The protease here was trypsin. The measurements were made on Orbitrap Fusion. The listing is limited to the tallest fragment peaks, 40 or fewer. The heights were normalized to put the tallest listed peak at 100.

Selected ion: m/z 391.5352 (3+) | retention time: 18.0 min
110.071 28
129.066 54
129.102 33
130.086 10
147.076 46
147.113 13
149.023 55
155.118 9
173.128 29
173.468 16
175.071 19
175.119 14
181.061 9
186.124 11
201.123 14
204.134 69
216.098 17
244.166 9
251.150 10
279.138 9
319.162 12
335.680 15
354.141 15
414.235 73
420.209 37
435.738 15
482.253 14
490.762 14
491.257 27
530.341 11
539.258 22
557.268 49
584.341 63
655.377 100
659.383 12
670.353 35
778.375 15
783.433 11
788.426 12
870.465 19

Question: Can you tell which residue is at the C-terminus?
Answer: Lysine, written K.

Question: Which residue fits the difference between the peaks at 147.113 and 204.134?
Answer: Gap 57.021: glycine (G), residue mass 57.021.

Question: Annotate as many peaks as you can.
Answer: 147.113 y1, 204.134 y2, 319.162 y3, 420.209 y4, 557.268 y5, 279.138 y5^2, 670.353 y6, 335.680 y6^2, 783.433 y7, 870.465 y8, 435.738 y8^2, 175.071 b2, 129.102 y1-H2O, 130.086 y1-NH3, 186.124 y2-H2O, 539.258 y5-H2O, 490.762 y9-H2O^2, 491.257 y9-NH3^2, 147.076 a2, 173.128 internal SL-CO, 201.123 internal SL, 216.098 internal SQ, 251.150 internal LH, 354.141 internal HTD, 110.071 immonium H

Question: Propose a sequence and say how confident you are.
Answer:
1. SSQSLLHTDGK (99%)

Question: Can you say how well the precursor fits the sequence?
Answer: The calculated value is m/z 391.5350, and the resulting error is +0.4 ppm.

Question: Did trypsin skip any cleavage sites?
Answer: Missed cleavages: none.

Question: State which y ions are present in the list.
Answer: y1, y2, y3, y4, y5, y6, y7 and y8.

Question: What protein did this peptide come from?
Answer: Ig-like domain-containing protein (A0A4X1W4I1), residues 45 to 55 (shared; other genes: 6).